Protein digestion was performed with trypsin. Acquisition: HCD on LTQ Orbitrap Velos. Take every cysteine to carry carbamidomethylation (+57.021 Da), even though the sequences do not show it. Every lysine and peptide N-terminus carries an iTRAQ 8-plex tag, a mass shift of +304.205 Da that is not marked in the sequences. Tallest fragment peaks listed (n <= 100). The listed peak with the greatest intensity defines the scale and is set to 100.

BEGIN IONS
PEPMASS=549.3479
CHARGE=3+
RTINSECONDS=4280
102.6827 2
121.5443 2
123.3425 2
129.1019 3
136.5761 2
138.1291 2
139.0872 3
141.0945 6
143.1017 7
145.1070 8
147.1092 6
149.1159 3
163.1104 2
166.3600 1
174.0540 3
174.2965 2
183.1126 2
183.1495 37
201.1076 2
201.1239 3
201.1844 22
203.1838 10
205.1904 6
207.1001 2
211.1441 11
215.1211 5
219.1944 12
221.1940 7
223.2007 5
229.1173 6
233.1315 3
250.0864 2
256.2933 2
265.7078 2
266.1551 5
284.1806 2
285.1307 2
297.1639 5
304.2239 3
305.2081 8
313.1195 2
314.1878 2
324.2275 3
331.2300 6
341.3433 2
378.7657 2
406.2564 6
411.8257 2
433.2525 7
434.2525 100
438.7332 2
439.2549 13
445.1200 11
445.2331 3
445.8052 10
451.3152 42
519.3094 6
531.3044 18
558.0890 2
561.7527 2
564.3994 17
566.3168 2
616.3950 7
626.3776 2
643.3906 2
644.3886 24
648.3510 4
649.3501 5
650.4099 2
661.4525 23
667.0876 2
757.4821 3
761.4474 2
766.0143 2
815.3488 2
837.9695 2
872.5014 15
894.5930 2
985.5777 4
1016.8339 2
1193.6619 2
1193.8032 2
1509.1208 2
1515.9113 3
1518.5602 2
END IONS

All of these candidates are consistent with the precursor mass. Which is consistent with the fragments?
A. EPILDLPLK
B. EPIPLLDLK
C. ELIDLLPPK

Option A. Tally of matched b and y ions: 9 for A, 5 for B and 2 for C.

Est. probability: 0.99
Identified fragments:
451.32	y1
564.40	y2
661.45	y3
331.23	y3^2+
434.25	b1
531.30	b2
644.39	b3
872.50	b5
985.58	b6
626.38	b3-18
406.26	a1
616.40	a3
183.15	int. PI-28
201.12	int. LD-28
211.14	int. PI
229.12	int. LD
324.23	int. PIL
439.25	int. PILD
305.21	cleaved tag